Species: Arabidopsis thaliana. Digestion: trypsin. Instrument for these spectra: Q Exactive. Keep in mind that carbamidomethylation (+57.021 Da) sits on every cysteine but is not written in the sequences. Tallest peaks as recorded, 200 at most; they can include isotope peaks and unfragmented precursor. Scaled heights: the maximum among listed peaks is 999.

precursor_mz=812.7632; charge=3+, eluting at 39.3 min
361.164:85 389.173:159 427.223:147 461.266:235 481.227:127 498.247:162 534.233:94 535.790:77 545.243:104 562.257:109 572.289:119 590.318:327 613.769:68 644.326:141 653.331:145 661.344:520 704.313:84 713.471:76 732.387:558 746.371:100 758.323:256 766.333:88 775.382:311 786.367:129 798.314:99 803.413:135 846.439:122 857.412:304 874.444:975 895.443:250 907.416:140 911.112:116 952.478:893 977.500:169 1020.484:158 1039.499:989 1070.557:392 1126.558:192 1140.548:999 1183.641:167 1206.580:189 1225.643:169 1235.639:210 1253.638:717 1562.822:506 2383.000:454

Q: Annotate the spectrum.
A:
m/z 1140.548: y11
m/z 1039.499: y10
m/z 874.444: b10
m/z 952.478: y9
m/z 1253.638: y12
m/z 732.387: y7
m/z 661.344: y6
m/z 1562.822: y15
m/z 1070.557: b12
m/z 590.318: y5
m/z 775.382: b9
m/z 857.412: b10-17
m/z 895.443: y8
m/z 461.266: y4
m/z 1235.639: y12-18
m/z 1183.641: b13
m/z 427.223: b5
m/z 644.326: y6-17
m/z 846.439: a10
m/z 562.257: y11-17^2

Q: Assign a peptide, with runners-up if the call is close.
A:
- AAVNAAYGGVPVIITSGYAAENISK (confidence 0.99)

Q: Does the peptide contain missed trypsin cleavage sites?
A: None.